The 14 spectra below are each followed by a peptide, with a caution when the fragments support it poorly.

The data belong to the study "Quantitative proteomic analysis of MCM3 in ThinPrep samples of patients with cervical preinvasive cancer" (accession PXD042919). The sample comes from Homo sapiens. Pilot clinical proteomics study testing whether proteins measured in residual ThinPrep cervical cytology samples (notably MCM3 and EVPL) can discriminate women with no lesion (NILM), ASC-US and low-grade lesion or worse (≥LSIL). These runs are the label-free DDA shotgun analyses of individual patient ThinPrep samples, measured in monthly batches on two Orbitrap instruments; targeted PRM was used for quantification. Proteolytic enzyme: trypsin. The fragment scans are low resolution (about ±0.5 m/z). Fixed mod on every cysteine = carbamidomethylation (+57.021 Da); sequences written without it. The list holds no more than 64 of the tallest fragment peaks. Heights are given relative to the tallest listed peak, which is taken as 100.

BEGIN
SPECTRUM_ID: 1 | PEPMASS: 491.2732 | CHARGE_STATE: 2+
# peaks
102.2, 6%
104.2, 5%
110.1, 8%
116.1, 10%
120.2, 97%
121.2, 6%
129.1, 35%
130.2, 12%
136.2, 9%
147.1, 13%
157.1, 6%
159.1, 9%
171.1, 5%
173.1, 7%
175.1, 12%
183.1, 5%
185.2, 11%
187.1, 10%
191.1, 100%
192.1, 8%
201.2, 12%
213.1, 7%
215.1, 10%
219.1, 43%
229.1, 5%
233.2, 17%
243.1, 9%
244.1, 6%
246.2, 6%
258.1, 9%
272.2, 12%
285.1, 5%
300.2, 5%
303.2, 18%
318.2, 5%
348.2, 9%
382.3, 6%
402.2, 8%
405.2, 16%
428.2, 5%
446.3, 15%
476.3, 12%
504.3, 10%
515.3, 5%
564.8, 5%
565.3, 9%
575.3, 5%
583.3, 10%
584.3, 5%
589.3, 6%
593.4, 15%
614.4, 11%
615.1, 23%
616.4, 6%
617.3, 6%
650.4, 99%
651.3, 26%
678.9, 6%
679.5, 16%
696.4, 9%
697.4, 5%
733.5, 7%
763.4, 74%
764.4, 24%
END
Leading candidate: AFIGFE[+14.0157]GVK, 90%
Modifications: methylation on E6
Theoretical neutral mass: 980.5331 Da
Share of listed intensity explained: 62%
From protein: Desmoplakin (DSP, P15924)
Fragment assignments:
immonium F 120.2
y1-H2O 129.1
y1 147.1
a2 191.1
b2-H2O 201.2
b2 219.1
y2-NH3 229.1
y2 246.2
y3-H2O 285.1
y3 303.2
y7²⁺ 382.3
y4-H2O 428.2
y4 446.3
y5-H2O 575.3
y5 593.4
y6 650.4
y6 isotope 651.3
b6 679.5
y7 763.4
y7 isotope 764.4

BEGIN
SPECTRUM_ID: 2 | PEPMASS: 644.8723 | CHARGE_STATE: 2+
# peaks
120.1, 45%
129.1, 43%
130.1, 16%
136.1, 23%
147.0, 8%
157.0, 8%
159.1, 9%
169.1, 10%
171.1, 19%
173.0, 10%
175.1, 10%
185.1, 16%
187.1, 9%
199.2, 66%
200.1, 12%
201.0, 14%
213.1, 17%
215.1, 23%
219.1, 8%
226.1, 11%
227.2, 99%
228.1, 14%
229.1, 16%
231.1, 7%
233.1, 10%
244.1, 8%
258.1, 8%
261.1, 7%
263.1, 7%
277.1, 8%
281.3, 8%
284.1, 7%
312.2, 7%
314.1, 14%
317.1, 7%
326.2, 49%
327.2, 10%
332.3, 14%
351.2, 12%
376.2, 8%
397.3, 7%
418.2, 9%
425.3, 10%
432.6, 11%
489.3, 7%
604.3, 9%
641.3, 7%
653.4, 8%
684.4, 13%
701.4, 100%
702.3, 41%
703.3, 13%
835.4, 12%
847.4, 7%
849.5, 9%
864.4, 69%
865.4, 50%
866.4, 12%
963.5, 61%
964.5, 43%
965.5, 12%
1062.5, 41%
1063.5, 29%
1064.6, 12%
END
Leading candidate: LLVVYPWTQR[+14.0157], 75%
Fragment assignments:
immonium Y 136.1
immonium W 159.1
y1-H2O 171.1
a2 199.2
b2 227.2
y2 317.1
b3 326.2
y5²⁺ 351.2
a4 397.3
y3 418.2
b4 425.3
y6²⁺ 432.6
y4 604.3
y5-NH3 684.4
y5 701.4
y5 isotope 702.3
y6-NH3 847.4
y6 864.4
y7 963.5
y7 isotope 964.5
y8 1062.5
y8 isotope 1063.5

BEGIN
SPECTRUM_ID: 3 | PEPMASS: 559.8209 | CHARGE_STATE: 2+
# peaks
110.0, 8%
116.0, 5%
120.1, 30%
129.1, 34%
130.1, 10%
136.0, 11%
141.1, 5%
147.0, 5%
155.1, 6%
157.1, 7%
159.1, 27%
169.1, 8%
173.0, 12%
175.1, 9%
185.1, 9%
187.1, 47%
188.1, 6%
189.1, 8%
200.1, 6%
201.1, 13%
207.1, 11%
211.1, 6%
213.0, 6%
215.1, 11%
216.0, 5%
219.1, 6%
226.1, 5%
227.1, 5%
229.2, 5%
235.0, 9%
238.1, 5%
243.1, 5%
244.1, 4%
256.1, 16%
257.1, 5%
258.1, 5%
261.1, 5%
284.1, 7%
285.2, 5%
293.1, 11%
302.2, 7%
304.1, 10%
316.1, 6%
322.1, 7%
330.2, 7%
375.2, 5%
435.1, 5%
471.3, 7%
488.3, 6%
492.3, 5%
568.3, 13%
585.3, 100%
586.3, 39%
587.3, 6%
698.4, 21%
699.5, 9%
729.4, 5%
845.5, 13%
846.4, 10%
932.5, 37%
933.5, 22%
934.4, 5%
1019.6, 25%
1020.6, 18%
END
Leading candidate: VSSFLPWIR[+14.0157], 85%
Modifications: methylation on R9
Theoretical neutral mass: 1117.6284 Da
Share of listed intensity explained: 55%
From protein: Cathepsin G (CTSG, P08311)
Fragment assignments:
immonium F 120.1
b2-H2O 169.1
b2 187.1
y1 189.1
b3-H2O 256.1
y4²⁺ 293.1
y2 302.2
y3-NH3 471.3
y3 488.3
y4-NH3 568.3
y4 585.3
y4 isotope 586.3
y5 698.4
y5 isotope 699.5
y6 845.5
y7 932.5
y7 isotope 933.5
y8 1019.6
y8 isotope 1020.6

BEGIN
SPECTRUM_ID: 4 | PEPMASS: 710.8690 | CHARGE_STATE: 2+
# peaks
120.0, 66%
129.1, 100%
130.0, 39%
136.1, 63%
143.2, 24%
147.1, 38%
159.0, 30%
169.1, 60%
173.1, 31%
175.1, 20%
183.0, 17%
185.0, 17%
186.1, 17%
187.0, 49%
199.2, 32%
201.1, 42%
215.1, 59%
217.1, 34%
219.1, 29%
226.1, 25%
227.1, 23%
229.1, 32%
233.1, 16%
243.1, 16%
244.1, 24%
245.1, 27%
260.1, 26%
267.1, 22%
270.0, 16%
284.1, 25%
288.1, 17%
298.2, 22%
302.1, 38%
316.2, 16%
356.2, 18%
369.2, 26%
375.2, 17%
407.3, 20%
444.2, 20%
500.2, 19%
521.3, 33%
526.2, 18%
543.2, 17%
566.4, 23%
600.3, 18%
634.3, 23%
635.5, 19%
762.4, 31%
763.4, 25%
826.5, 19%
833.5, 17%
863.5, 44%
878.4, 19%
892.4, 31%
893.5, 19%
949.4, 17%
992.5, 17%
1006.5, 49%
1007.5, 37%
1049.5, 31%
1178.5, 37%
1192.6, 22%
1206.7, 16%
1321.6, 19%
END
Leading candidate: no confident match

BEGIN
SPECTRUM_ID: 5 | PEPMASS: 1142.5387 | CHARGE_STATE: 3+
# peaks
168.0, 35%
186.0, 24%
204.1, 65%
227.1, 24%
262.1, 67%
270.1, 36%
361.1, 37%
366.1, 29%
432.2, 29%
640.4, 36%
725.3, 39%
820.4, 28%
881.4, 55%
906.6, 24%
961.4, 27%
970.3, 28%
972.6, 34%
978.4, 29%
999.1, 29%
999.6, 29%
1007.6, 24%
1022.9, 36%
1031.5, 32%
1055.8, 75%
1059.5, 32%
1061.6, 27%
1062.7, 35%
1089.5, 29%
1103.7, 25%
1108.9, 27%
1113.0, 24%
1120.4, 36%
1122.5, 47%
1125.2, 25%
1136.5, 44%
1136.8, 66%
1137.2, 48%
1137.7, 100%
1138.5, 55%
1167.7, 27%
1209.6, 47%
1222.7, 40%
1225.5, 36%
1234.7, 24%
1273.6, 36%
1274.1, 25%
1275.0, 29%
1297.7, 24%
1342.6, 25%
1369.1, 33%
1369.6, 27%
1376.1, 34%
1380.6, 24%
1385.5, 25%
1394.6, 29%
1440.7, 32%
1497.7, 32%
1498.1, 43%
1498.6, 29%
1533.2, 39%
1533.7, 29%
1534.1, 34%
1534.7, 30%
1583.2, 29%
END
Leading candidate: TCVADE[+14.0157]SAENCDKSLHTLFGDKLCTVATLR, 15%; alternatively TCVADESAE[+14.0157]NCDKSLHTLFGDKLCTVATLR, 15%; alternatively TCVAD[+14.0157]ESAENCDKSLHTLFGDKLCTVATLR, 5%
Fragment assignments for the leading candidate:
b2 262.1
y2-H2O 270.1
b3 361.1
b4 432.2
y7 820.4
y26³⁺ 999.1
y28³⁺ 1055.8
y9 1061.6
y29³⁺ 1108.9
b20²⁺ 1125.2
p-H2O³⁺ 1136.8
y21²⁺ 1225.5
y24²⁺ 1369.1
y12 1380.6
y25²⁺ 1440.7
y26²⁺ 1498.1
y27²⁺ 1533.2
y28²⁺ 1583.2

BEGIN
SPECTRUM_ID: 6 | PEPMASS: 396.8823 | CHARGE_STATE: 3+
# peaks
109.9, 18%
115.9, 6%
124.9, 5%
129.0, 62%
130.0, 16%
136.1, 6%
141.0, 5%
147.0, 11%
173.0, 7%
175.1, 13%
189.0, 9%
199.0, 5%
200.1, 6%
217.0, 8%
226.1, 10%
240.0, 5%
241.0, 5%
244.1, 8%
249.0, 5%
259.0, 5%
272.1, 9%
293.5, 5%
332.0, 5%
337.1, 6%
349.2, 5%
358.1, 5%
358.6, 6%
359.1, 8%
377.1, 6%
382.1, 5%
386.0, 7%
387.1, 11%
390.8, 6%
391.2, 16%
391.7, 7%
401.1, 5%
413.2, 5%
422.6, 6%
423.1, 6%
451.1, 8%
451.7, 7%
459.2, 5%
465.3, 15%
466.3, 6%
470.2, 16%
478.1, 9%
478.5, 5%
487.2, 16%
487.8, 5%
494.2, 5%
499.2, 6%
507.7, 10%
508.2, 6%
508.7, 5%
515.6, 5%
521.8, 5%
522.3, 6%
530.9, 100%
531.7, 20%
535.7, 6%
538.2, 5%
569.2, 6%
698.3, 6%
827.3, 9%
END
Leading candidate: KSEEEVAAR[+14.0157]R, 80%
Fragment assignments:
y1 175.1
b7²⁺ 387.1
p-H2O³⁺ 391.2
y4-NH3 470.2
y4 or y8²⁺ 487.2
b9²⁺ 507.7
y9²⁺ 530.9
y7-NH3 or b8-NH3 827.3

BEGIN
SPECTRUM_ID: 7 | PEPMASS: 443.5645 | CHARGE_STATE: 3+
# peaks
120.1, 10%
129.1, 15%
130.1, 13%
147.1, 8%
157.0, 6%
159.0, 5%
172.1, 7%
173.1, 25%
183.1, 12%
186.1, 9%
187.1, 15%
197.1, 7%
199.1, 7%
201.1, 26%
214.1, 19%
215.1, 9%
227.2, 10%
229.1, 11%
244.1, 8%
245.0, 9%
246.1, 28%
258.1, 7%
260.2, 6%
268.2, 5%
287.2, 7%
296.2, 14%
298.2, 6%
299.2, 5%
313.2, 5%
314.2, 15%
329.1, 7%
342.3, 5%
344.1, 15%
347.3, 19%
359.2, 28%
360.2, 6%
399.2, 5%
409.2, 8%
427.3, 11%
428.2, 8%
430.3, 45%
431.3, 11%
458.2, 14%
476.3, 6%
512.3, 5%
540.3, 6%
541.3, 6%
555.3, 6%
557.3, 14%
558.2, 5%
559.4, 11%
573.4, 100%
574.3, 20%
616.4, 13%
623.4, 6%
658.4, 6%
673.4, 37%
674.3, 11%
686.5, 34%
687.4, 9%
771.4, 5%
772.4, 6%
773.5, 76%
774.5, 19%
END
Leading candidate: VNVDEVGGEALGR[+14.0157], 90%
Modifications: methylation on R13
Theoretical neutral mass: 1327.6732 Da
Share of listed intensity explained: 33%
From protein: Hemoglobin subunit beta (HBB, P68871)
Fragment assignments:
y1-NH3 172.1
a2 186.1
b2-NH3 197.1
b2 214.1
y2-NH3 229.1
y2 246.1
b3-NH3 296.2
b3 313.2
y3-NH3 342.3
y3 359.2
y3 isotope 360.2
y4 430.3
y4 isotope 431.3
b5-NH3 540.3
y5-H2O 541.3
b5 557.3
y5 559.4
y6 616.4
y7 673.4
y7 isotope 674.3
y8 772.4

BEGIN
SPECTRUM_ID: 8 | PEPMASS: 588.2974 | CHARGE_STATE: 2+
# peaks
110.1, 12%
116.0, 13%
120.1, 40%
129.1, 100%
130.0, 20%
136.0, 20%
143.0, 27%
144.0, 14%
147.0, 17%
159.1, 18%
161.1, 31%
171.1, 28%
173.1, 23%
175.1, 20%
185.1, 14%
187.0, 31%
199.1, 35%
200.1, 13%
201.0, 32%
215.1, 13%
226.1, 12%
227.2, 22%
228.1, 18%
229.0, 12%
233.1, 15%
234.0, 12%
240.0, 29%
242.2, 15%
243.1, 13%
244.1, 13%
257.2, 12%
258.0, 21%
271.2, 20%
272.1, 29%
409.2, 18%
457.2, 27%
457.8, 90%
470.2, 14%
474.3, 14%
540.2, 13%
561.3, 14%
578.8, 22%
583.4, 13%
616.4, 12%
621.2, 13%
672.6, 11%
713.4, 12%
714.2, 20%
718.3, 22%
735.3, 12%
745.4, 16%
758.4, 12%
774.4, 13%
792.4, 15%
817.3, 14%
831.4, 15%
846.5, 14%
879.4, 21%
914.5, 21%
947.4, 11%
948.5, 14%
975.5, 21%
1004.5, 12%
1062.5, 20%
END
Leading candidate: LSGSLDEE[+14.0157]VGR, 75%; alternatively LSGSLDE[+14.0157]EVGR, 5%
Fragment assignments for the leading candidate:
a2 173.1
y1 175.1
b2 201.0
y2-NH3 215.1
b3-H2O 240.0
b3 258.0
y4 474.3
y6 718.3
a8 817.3
y7 831.4
y9 975.5
y10 1062.5

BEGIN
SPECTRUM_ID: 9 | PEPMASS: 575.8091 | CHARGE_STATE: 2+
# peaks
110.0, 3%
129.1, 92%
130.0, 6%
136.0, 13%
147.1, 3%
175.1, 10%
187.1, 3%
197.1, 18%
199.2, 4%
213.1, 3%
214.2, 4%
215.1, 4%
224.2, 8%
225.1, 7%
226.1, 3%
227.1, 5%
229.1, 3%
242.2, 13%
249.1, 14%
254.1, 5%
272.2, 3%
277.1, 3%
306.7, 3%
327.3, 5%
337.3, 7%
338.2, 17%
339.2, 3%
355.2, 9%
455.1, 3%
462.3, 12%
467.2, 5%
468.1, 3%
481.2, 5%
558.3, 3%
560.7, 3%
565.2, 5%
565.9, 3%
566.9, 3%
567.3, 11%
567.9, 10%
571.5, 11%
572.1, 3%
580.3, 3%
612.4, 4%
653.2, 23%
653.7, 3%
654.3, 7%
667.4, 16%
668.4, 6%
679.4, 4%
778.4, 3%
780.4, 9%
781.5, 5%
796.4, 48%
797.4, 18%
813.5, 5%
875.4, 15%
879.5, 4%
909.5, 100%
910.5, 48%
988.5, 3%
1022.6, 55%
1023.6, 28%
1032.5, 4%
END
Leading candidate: KLLE[+14.0157]GEEYR, 60%; alternatively KLLEGEE[+14.0157]YR, 25%
Fragment assignments for the leading candidate:
immonium Y 136.0
y1 175.1
a2 214.2
b2-H2O 224.2
b2 242.2
b3-H2O 337.3
y2 338.2
b3 355.2
y3 467.2
b4-NH3 481.2
p-H2O²⁺ 566.9
y5 653.2
b6-NH3 667.4
b6-NH3 isotope 668.4
y6-H2O 778.4
y6 796.4
y6 isotope 797.4
b7 813.5
y7 909.5
y7 isotope 910.5
y8 1022.6
y8 isotope 1023.6

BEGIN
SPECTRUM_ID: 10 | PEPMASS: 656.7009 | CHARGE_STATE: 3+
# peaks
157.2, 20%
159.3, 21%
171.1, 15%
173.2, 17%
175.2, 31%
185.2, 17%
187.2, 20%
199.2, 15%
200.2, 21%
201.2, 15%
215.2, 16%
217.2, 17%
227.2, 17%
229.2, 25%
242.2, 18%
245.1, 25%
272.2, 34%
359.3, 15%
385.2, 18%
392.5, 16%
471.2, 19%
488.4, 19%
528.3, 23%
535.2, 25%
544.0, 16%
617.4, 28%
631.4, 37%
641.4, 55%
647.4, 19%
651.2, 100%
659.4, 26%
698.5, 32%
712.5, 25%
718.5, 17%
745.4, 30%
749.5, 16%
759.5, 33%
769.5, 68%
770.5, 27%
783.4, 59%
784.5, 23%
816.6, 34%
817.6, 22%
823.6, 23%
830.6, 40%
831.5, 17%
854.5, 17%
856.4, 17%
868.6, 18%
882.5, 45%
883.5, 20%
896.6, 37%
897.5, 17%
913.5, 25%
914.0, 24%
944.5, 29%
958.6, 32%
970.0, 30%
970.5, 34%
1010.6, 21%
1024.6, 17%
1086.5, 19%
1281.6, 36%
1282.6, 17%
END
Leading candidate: RVELE[+14.0157]AALQQAKEELAR, 40%; alternatively RVELEAALQQAKE[+14.0157]ELAR, 20%; alternatively RVE[+14.0157]LEAALQQAKEELAR, 10%; alternatively R[+14.0157]VELEAALQQAKEELAR, 10%
From protein: Keratin, type II cytoskeletal 4 (KRT4, P19013)
Fragment assignments for the leading candidate:
y1-H2O 157.2
y1 175.2
y2-NH3 229.2
y3 359.3
b3 385.2
b7²⁺ 392.5
y4 488.4
y5 617.4
b5 641.4
b6 712.5
y6 745.4
b7 783.4
b7 isotope 784.5
y7 816.6
y7 isotope 817.6
b8 896.6
y8 944.5
b9 1024.6

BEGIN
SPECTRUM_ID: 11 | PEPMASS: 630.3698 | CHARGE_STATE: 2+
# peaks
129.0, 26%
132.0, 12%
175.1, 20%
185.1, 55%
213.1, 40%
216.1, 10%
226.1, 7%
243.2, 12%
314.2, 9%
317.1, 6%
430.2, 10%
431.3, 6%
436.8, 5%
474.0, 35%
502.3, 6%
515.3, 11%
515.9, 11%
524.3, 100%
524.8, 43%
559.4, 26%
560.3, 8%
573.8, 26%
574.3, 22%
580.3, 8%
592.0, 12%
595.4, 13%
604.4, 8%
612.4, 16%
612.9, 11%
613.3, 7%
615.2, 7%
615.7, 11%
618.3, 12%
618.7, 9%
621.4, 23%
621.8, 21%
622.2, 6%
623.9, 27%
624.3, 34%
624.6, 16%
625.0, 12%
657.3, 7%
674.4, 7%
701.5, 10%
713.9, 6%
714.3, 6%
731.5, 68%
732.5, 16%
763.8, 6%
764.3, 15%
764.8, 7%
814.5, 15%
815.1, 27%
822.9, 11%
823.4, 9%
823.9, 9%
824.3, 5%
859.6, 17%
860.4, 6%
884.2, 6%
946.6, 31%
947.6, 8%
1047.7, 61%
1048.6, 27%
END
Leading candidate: LVTSKGDKE[+14.0157]LR, 85%
Modifications: methylation on E9
Theoretical neutral mass: 1258.7245 Da
Share of listed intensity explained: 54%
From protein: Fibrinogen alpha chain (FGA, P02671)
Fragment assignments:
y1 175.1
a2 185.1
b2 213.1
b3 314.2
y7²⁺ 430.2
y3 431.3
y8²⁺ 474.0
y9²⁺ 524.3
y4 559.4
y4 isotope 560.3
y10²⁺ 573.8
p-H2O²⁺ 621.4
y5-NH3 657.3
y5 674.4
b7 701.5
y6-NH3 714.3
y6 731.5
y6 isotope 732.5
y7 859.6
y7 isotope 860.4
y8 946.6
y8 isotope 947.6
y9 1047.7
y9 isotope 1048.6

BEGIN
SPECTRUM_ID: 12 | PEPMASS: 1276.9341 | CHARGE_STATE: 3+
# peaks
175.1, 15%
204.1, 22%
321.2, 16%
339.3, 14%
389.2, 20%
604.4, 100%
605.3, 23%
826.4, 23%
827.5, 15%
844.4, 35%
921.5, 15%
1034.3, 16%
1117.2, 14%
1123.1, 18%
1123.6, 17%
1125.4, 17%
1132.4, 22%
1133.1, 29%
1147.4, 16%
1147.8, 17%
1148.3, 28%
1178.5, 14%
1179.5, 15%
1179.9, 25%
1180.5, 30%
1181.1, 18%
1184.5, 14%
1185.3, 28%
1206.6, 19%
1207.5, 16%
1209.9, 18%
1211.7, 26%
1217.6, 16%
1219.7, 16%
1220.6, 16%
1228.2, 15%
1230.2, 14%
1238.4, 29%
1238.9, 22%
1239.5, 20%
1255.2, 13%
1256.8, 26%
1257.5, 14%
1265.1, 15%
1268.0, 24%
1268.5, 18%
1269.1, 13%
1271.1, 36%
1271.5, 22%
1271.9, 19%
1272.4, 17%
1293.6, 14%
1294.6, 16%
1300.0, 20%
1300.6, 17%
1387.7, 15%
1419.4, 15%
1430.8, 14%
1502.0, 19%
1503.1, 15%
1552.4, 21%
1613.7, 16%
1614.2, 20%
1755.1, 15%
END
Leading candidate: MEQPIKVTEWQQTYTYDSGIHSGANTCVPSVSSK, 90%
Modifications: only the fixed ones
Theoretical neutral mass: 3827.7771 Da
Share of listed intensity explained: 36%
From protein: Junction plakoglobin (JUP, P14923)
Peptide ends: one end was not made by the enzyme
Fragment assignments:
y3 321.2
b3 389.2
y6 604.4
y6 isotope 605.3
b7 826.4
b7 isotope 827.5
y17²⁺ 844.4
y20²⁺ 1034.3
y31³⁺ 1147.8
y12 1206.6
y12 isotope 1207.5
y23²⁺ 1230.2
b21²⁺ 1268.5
p-H2O³⁺ 1271.1
y13 1293.6
y24²⁺ 1294.6
y14 1430.8
y27²⁺ 1502.0
b28²⁺ 1613.7
b31²⁺ 1755.1

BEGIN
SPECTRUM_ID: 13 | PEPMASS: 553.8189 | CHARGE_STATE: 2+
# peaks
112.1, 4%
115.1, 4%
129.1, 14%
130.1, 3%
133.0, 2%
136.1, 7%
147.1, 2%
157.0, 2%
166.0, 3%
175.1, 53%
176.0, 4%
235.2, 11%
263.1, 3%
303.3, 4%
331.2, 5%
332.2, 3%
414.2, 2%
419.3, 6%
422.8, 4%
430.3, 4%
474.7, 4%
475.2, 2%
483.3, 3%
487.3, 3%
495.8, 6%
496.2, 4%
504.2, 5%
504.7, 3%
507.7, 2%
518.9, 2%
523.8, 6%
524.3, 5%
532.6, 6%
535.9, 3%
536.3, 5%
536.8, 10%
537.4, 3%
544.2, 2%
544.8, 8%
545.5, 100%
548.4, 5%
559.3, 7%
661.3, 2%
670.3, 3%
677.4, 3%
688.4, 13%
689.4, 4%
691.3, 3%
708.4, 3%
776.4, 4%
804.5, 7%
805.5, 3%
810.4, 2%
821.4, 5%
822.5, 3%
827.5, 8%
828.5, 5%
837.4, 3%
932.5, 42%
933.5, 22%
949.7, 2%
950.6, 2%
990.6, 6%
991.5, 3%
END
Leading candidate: VYREE[+14.0157]LKR, 75%
Fragment assignments:
immonium Y 136.1
y1 175.1
a2 235.2
b2 263.1
y2 303.3
b3 419.3
p-H2O²⁺ 544.8
b4 548.4
y4 559.3
y5 688.4
y5 isotope 689.4
b5 691.3
a6 776.4
b6 804.5
b6 isotope 805.5
y6-NH3 827.5
y6-NH3 isotope 828.5
b7 932.5
b7 isotope 933.5
y7-NH3 990.6
y7-NH3 isotope 991.5

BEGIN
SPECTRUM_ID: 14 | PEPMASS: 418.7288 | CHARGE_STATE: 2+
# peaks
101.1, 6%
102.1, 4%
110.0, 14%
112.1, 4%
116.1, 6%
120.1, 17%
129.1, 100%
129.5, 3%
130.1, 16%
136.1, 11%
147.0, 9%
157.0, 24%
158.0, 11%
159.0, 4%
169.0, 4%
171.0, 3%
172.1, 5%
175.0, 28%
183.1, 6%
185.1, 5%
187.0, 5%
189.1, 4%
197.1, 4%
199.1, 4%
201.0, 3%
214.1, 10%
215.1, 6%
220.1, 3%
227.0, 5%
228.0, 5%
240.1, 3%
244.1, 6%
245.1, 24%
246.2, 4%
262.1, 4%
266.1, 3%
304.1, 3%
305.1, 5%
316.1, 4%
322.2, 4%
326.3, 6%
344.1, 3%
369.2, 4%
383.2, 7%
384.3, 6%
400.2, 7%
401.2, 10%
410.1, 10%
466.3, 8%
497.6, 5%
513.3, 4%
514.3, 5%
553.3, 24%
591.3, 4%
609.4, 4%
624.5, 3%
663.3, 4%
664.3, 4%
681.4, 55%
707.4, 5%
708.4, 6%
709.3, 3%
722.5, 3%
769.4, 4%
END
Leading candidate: unassigned